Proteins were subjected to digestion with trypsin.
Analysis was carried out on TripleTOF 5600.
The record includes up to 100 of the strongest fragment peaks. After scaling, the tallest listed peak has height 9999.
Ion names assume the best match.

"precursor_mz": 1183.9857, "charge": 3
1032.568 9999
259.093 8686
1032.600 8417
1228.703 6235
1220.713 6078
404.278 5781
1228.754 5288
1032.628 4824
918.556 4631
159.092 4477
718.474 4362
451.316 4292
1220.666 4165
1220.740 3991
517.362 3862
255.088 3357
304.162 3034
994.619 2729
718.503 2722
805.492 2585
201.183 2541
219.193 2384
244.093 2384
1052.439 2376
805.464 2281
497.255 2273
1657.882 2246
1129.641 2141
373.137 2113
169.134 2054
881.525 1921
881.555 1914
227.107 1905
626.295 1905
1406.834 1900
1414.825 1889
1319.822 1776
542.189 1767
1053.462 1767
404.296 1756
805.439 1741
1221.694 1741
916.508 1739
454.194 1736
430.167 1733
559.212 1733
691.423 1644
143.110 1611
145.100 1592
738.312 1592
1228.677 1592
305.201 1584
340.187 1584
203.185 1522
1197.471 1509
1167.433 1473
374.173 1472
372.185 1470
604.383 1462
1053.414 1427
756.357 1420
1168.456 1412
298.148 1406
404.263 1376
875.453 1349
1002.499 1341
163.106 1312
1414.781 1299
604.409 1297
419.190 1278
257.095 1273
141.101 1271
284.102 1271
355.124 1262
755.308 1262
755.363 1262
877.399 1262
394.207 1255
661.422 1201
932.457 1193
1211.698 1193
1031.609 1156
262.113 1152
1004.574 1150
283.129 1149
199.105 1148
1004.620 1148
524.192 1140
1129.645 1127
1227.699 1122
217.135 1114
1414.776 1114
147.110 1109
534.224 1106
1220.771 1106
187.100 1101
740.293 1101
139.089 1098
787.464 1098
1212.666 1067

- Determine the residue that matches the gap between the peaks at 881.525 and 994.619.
  Peak-to-peak difference 113.094; matches leucine or isoleucine (L/I), residue mass 113.084.

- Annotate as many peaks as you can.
  451.316 y1, 718.474 y4, 881.525 y5, 994.619 y6, 1220.713 y8, 1406.834 y10, 404.278 b1, 517.362 b2, 604.409 b3, 691.423 b4, 805.464 b5, 918.556 b6, 1032.600 b7, 1129.645 b8, 1228.703 b9, 1414.781 b10, 1657.882 b12, 787.464 b5-H2O, 1211.698 b9-NH3, 340.187 int. PEI, 355.124 int. NEE-H2O, 373.137 int. NEE, 374.173 int. EIM, 430.167 int. WNE, 497.255 int. NPVW, 559.212 int. WNEE, 626.295 int. PVWNE, 159.092 imm(W)

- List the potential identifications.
  (itraq8)-VISSNLNPVWNEEIMLSVPEIYGPIK(itraq8)
Conf.: 99%
Alternatives: nothing close

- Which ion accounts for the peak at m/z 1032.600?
  For m/z 1032.600, the assignment is b7: the first 7 residues (VISSNLN), charge 1+.